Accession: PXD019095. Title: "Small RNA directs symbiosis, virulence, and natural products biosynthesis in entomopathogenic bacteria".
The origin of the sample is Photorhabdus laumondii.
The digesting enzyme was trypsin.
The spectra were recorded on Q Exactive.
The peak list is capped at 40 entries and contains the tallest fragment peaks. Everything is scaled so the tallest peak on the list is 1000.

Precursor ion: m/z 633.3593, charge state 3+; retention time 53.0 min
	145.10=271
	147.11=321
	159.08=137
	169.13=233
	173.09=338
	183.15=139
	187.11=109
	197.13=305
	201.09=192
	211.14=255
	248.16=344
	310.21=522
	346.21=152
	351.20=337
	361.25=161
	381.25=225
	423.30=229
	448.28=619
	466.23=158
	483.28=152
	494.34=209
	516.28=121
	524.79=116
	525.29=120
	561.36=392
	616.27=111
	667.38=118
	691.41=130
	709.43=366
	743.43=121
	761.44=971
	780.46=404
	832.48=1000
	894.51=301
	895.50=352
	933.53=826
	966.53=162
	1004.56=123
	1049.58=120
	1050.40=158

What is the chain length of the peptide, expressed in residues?
Peptide length = 20 residues.

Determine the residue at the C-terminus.
Lysine (K).

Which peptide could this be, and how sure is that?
{"IPVIAGTGANATAEAISLTK": 0.98}

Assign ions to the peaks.
145.10 (int AT-CO); 147.11 (y(1)+); 159.08 (int GT); 169.13 (int PV-CO); 173.09 (int AT); 183.15 (a(2)+); 197.13 (int PV); 201.09 (int AE); 211.14 (b(2)+); 248.16 (y(2)+); 310.21 (b(3)+); 361.25 (y(3)+); 381.25 (int PVIA); 423.30 (b(4)+); 448.28 (y(4)+); 494.34 (b(5)+); 561.36 (y(5)+); 691.41 (b(8)-H2O+); 709.43 (b(8)+); 743.43 (y(7)-H2O+); 761.44 (y(7)+); 780.46 (b(9)+); 832.48 (y(8)+); 894.51 (b(10)+); 933.53 (y(9)+); 1004.56 (y(10)+)

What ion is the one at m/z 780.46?
m/z: 780.46 | Ion: b(9)+ | Description: the first 9 residues (IPVIAGTGA), charge 1+

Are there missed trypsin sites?
No missed sites.

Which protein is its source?
4-hydroxy-tetrahydrodipicolinate synthase (dapA, A0A6L9JHR6), residues 77 to 96.

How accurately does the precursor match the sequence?
The error is +2.1 ppm, given a calculated m/z of 633.3580.